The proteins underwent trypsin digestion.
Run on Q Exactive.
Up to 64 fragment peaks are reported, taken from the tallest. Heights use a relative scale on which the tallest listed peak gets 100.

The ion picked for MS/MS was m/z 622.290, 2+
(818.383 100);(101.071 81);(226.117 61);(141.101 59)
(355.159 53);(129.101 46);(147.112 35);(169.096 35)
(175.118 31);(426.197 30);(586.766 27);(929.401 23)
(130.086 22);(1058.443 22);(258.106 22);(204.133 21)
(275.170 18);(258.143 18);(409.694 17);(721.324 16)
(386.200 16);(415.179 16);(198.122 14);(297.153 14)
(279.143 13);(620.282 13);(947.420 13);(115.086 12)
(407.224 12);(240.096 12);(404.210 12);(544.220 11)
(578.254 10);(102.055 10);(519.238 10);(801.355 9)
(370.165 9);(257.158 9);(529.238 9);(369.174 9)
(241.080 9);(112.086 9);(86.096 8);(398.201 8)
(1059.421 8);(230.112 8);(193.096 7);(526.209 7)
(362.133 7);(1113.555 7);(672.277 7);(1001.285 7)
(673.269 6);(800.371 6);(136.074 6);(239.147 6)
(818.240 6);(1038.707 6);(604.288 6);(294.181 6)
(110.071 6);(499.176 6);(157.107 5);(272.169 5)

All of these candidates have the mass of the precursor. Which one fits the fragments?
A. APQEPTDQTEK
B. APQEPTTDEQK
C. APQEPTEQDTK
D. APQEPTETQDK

B, i.e. APQEPTTDEQK. Ion types: b and y; matched: 10 for A, 13 for B, 10 for C and 10 for D.

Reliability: very strong
Peak annotations: 147.112 = y(1), 275.170 = y(2), 404.210 = y(3), 519.238 = y(4), 620.282 = y(5), 721.324 = y(6), 818.383 = y(7), 409.694 = y(7)(2+), 947.420 = y(8), 586.766 = y(10)(2+), 169.096 = b(2), 297.153 = b(3), 426.197 = b(4), 129.101 = y(1)-H2O, 130.086 = y(1)-NH3, 257.158 = y(2)-H2O, 258.143 = y(2)-NH3, 386.200 = y(3)-H2O, 800.371 = y(7)-H2O, 801.355 = y(7)-NH3, 929.401 = y(8)-H2O, 1058.443 = y(9)-NH3, 529.238 = y(9)-H2O(2+), 578.254 = y(10)-NH3(2+), 279.143 = b(3)-H2O, 141.101 = a(2), 398.201 = a(4), 198.122 = internal PQ-CO, 226.117 = internal PQ, 230.112 = internal QE-CO, 240.096 = internal QE-H2O, 258.106 = internal QE, 355.159 = internal PQE, 415.179 = internal PTTD, 544.220 = internal PTTDE, 672.277 = internal PTTDEQ, 101.071 = imm Q, 102.055 = imm E